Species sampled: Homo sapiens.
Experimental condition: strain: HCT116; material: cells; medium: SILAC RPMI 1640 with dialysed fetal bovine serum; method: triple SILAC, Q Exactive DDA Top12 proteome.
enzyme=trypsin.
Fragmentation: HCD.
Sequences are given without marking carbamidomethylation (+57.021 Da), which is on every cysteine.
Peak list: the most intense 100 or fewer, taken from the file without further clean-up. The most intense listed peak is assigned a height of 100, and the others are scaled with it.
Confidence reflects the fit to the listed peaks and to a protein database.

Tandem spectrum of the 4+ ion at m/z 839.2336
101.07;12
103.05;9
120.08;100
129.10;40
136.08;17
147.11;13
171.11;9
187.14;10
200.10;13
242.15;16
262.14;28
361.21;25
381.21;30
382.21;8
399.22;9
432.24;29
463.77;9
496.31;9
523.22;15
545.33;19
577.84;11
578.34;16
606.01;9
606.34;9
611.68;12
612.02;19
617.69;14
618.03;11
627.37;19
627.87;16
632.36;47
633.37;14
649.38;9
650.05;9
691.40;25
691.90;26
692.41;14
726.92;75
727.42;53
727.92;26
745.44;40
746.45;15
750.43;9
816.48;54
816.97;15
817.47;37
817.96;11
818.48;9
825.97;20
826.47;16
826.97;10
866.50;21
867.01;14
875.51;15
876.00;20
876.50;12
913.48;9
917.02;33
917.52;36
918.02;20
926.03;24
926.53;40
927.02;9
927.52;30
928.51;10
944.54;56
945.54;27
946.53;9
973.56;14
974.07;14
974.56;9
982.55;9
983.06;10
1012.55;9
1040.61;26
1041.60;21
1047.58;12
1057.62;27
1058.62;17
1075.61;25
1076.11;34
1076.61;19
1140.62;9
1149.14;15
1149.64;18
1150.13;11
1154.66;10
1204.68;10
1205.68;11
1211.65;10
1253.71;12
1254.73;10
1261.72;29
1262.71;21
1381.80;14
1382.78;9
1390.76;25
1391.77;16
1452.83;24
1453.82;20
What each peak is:
  147.11 y1
  262.14 y2
  361.21 y3
  432.24 y4
  545.33 y5
  632.36 y6
  745.44 y7
  816.48 y8
  944.54 y9
  1057.62 y10
  1204.68 y11
  1261.72 y12
  1390.76 y13
  496.31 b9^2+
  1154.66 b10
  577.84 b10^2+
  627.37 b11^2+
  1381.80 b12
  691.40 b12^2+
  1452.83 b13
  726.92 b13^2+
  825.97 b15^2+
  875.51 b16^2+
  926.03 b17^2+
  617.69 b17^3+
  982.55 b18^2+
  1075.61 b20^2+
  1149.14 b21^2+
  1205.68 b22^2+
  129.10 y1-H2O
  926.53 y9-H2O
  463.77 y9-H2O^2+
  1040.61 y10-NH3
  816.97 b15-H2O^2+
  866.50 b16-H2O^2+
  917.02 b17-H2O^2+
  973.56 b18-H2O^2+
  1140.62 b21-NH3^2+
  171.11 int. AV
  200.10 int. QA
  242.15 int. LQ
  399.22 int. PTVT
  101.07 imm(Q)
  120.08 imm(F)
  136.08 imm(Y)
  618.03 b17^3+ M+1
  627.87 b11^2+ M+1
  633.37 y6 M+1
  691.90 b12^2+ M+1
  692.41 b12^2+ M+2
  727.42 b13^2+ M+1
  727.92 b13^2+ M+2
  746.45 y7 M+1
  826.47 b15^2+ M+1
  826.97 b15^2+ M+2
  867.01 b16-H2O^2+ M+1
  917.52 b17-H2O^2+ M+1
  918.02 b17-H2O^2+ M+2
  927.52 y9-H2O M+1
  945.54 y9 M+1
  974.07 b18-H2O^2+ M+1
  974.56 b18-H2O^2+ M+2
  983.06 b18^2+ M+1
  1058.62 y10 M+1
  1076.11 b20^2+ M+1
  1076.61 b20^2+ M+2
  1149.64 b21^2+ M+1
  1262.71 y12 M+1
  1391.77 y13 M+1
  1453.82 b13 M+1
Possible sequences:
1. KLPFLAHALYVQAPTVTIEGFLQALSLAVDK | high
Elemental formula: C159H253N37O42
Calculated monoisotopic mass: 3352.8799 Da
Precursor error: +7.6 ppm
Bond coverage: 21 of 30
Protein's organism: Homo sapiens
Observed mass: 3352.905 Da